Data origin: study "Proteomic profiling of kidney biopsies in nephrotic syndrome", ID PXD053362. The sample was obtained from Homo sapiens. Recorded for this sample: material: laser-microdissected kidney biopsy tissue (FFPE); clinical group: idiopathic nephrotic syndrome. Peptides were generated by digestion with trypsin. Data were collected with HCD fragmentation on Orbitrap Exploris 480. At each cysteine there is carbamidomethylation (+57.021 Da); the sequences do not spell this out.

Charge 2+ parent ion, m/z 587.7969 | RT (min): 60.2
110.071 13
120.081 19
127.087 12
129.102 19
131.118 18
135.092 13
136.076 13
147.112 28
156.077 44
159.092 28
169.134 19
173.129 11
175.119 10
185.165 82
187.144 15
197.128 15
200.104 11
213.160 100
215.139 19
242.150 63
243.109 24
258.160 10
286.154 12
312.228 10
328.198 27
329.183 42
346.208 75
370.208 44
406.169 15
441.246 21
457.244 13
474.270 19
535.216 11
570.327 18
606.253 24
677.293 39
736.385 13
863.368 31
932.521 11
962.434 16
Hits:
1) VLVWAAEYSH, probability 99%
PTMs: none
Elemental formula: C56H79N13O15
Matched intensity: 46%
Bonds covered: 8 of 9
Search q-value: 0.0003
Termini: one end was not made by the enzyme
Interpreted peaks: imm. H at 110.071, imm. Y at 136.076, y1 at 156.077, imm. W at 159.092, a2 at 185.165, b2 at 213.160, y2 at 243.109, int(VW-CO) at 258.160, int(VW) at 286.154, b3 at 312.228, y3 at 406.169, y4 at 535.216, y5 at 606.253, y6 at 677.293, y7 at 863.368, y8 at 962.434